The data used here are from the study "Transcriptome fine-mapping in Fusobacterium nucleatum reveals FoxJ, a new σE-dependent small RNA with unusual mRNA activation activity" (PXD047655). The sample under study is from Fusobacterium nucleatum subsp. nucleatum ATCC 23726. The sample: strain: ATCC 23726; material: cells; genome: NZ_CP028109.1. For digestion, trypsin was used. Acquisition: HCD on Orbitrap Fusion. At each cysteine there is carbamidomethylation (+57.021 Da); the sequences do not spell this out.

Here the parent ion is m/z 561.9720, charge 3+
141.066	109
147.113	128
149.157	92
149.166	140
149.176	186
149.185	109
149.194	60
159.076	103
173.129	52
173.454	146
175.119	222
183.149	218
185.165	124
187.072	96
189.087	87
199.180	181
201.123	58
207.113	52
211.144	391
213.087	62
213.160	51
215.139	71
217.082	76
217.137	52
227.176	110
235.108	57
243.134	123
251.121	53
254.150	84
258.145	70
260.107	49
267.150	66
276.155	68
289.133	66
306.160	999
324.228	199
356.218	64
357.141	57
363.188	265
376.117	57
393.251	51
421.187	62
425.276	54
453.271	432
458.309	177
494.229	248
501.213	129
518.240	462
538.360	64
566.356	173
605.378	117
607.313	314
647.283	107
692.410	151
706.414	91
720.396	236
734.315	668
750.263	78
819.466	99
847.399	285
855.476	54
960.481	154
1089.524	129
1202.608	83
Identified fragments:
- 141.066: b2-H2O
- 159.076: b2
- 175.119: y1
- 254.150: b3-H2O
- 289.133: y2-NH3
- 306.160: y2
- 324.228: internal IPL
- 356.218: internal LIE
- 421.187: y3
- 453.271: internal PLIE
- 501.213: y4-NH3
- 518.240: y4
- 566.356: internal PLIEI
- 647.283: y5
- 706.414: b7-H2O
- 734.315: y6
- 847.399: y7
- 960.481: y8
- 1089.524: y9
- 1202.608: y10
Hits:
* ASIPLIEIISEPDMR	confident
PTMs: none
Molecular formula: C74H126N18O24S
Calculated mass: 1682.8913 Da
Bond coverage: 11 of 14
Neutral mass: 1682.894 Da
Stretches of unproven order: A1-S2, I3-L5
Probable co-eluting peptide: ADTSMEDIVILMSEK, 3+, precursor 561.27. Ions: y1 147.113, b2 187.072, y2 276.155, y3 363.188, y4 494.229, y5 607.313, y6 720.396, b7 750.263, y7 819.466